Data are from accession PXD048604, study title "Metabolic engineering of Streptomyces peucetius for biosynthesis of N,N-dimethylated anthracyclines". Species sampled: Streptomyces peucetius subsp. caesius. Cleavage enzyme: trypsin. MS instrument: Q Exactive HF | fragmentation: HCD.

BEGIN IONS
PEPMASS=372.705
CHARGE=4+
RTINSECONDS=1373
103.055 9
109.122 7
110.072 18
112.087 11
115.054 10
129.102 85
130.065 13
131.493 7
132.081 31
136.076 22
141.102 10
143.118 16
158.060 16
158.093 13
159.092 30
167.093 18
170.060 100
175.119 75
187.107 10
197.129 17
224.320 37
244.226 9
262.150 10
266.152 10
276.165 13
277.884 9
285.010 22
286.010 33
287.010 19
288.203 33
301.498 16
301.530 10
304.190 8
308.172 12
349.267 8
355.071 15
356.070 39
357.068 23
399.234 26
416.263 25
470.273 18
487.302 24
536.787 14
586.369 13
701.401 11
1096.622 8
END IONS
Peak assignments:
ion	m/z
y(1)	175.119
y(2)	288.203
y(3)	416.263
y(4)	487.302
y(5)	586.369
y(6)	701.401
y(10) 2+	536.787
y(1)-NH3	158.093
y(3)-NH3	399.234
y(4)-NH3	470.273
Imm-R-NH3	112.087
Imm-W	159.092
Candidates, best first:
#1 WTKGGEKDVAQIR | 0.99
Mods: none
Formula: C65H106N20O20
Bond coverage: 7 of 12
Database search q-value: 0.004
Source protein: Large ribosomal subunit protein bL9 (rplI, A0ABY6IBA9)
Protein's organism: Streptomyces peucetius
Measured neutral mass: 1486.791 Da
Residues whose order the peaks leave open: W1-K3, G4-K7